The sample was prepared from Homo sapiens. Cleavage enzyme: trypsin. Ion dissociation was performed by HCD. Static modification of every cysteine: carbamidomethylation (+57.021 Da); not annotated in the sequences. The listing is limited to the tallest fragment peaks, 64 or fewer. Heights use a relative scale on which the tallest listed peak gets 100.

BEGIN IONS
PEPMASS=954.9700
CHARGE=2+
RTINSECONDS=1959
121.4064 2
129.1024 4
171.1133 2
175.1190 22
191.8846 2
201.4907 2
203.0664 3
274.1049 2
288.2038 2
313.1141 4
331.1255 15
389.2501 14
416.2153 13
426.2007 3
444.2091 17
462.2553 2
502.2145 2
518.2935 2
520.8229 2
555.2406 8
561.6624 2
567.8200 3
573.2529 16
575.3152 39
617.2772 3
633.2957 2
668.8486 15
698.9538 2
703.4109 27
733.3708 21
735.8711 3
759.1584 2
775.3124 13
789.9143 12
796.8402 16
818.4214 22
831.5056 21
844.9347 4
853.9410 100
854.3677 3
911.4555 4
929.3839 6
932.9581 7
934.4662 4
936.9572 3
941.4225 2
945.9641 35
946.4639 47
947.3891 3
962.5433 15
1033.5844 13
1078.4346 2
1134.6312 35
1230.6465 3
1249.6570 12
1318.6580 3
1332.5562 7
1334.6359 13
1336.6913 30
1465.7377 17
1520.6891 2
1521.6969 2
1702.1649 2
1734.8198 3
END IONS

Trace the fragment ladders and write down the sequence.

The precursor, m/z 954.9700 with charge state 2+, has neutral mass 1907.925 Da.

y series (read from the C-terminus; start 19.018, water plus a proton):
y1 175.1190: +156.1012 = R
y2 288.2038: +113.0848 = L/I
y3 389.2501: +101.0463 = T
y4 518.2935: +129.0434 = E
y5 575.3152: +57.0217 = G
y6 703.4109: +128.0957 = K
y7 831.5056: +128.0947 = K
y8 962.5433: +131.0377 = M
y9 1033.5844: +71.0411 = A
y10 1134.6312: +101.0468 = T
y11 1249.6570: +115.0258 = D
y12 1336.6913: +87.0343 = S
y13 1465.7377: +129.0464 = E
From: last y ion; to: whole peptide (MH+); difference: 443.20 = residues left unassigned

b ions read from the N-terminal end; the starting point is a proton (1.007):
b2 203.0664: +202.0591 = a gap (could be A + M, or D + S, in either order)
b3 274.1049: +71.0385 = A
b4 331.1255: +57.0206 = G
b5 444.2091: +113.0836 = L/I
b6 573.2529: +129.0438 = E
b8 775.3124: +202.0595 = a gap (could be A + M, or D + S, in either order)
b10 947.3891: +172.0767 = a gap (could be A + T, in either order)
b11 1078.4346: +131.0455 = M
b13 1334.6359: +256.2013 = maybe K + K
b15 1520.6891: +186.0532 = a gap (could be A + D, or E + G, in either order)
b17 1734.8198: +214.1307 = a gap (could be L/I + T, in either order)
Taking water and the last b ion from MH+ leaves 156.10 = R

Result: [202.0591]AGLESDTAMKKGETLR, incomplete where a mass is shown. Mass does not tell L from I, so L stands for either.

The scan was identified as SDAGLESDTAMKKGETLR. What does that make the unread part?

The gap of 202.0591 is SD, calculated 202.059.
The whole peptide comes to 1907.926 Da, against 1907.925 measured.

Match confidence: 99%
Peak assignments:
171.1133,internal GL
175.1190,y1
203.0664,b2
274.1049,b3
288.2038,y2
313.1141,b4-H2O
331.1255,b4
389.2501,y3
416.2153,a5
426.2007,b5-H2O
444.2091,b5
518.2935,y4
555.2406,b6-H2O
567.8200,y10^2
573.2529,b6
575.3152,y5
668.8486,y12^2
703.4109,y6
733.3708,y13^2
775.3124,b8
789.9143,y14^2
818.4214,y15^2
831.5056,y7
844.9347,y16-H2O^2
853.9410,y16^2
911.4555,y17^2
929.3839,b10-H2O
945.9641,precursor-H2O^2
946.4639,precursor-NH3^2
947.3891,b10
962.5433,y8
1033.5844,y9
1078.4346,b11
1134.6312,y10
1249.6570,y11
1334.6359,b13
1336.6913,y12
1465.7377,y13
1520.6891,b15
1521.6969,b15+i
1734.8198,b17